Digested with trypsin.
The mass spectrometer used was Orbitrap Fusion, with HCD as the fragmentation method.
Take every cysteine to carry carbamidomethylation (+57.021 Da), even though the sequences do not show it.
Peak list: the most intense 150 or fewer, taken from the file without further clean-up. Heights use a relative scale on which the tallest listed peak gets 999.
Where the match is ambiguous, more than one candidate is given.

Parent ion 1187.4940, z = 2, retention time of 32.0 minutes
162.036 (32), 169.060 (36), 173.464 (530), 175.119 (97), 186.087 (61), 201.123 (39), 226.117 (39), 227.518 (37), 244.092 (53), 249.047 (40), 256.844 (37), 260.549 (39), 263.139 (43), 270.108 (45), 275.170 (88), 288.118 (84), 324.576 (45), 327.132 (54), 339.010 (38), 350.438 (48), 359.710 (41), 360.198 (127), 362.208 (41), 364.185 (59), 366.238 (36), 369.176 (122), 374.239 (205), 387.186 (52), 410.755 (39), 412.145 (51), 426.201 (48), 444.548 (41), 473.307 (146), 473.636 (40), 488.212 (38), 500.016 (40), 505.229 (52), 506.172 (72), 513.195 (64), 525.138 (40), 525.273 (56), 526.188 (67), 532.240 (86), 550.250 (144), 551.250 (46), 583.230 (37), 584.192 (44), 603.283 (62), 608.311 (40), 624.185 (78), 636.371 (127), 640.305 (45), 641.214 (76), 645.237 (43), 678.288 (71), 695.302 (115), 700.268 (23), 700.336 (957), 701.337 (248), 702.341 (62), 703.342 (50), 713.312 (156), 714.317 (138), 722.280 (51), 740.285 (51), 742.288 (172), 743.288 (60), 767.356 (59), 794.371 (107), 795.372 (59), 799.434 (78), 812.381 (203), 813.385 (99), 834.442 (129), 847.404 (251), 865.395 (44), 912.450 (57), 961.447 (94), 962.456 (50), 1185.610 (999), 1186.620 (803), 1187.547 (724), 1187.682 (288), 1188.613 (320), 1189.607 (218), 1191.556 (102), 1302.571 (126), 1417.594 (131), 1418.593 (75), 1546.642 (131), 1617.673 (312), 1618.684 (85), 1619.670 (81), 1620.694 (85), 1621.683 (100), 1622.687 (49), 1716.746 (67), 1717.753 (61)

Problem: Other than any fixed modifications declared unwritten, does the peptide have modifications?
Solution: No reportable modification.

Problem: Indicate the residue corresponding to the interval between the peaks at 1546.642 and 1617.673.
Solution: The difference is 71.031, which corresponds to alanine (A), residue mass 71.037.

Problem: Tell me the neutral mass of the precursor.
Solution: 2372.973 Da, obtained as 2 × (m/z − 1.00728).

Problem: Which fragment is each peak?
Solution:
m/z 175.119: y1
m/z 360.198: y3
m/z 603.283: y6
m/z 700.336: y7
m/z 847.404: y8
m/z 961.447: y9
m/z 1302.571: y12
m/z 1417.594: y13
m/z 1546.642: y14
m/z 1617.673: y15
m/z 1716.746: y16
m/z 186.087: b2
m/z 169.060: b2-NH3
m/z 412.145: b4-NH3
m/z 526.188: b5-NH3
m/z 641.214: b6-NH3
m/z 740.285: b7-NH3
m/z 244.092: internal GGE
m/z 488.212: internal PENF
m/z 701.337: y7 isotope
m/z 702.341: y7 2nd isotope
m/z 703.342: y7 3rd isotope
m/z 962.456: y9 isotope
m/z 1418.593: y13 isotope
m/z 1618.684: y15 isotope
m/z 1717.753: y16 isotope

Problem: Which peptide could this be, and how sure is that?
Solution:
- GQENNDVAEDDPENFPGGENAR	confident, 99%

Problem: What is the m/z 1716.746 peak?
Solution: m/z 1716.746 is assigned as y16, that is, the last 16 residues (VAEDDPENFPGGENAR), charge 1+.

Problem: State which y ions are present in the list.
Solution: y1, y3, y6, y7, y8, y9, y12, y13, y14, y15 and y16.

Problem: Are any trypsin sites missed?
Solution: No, none.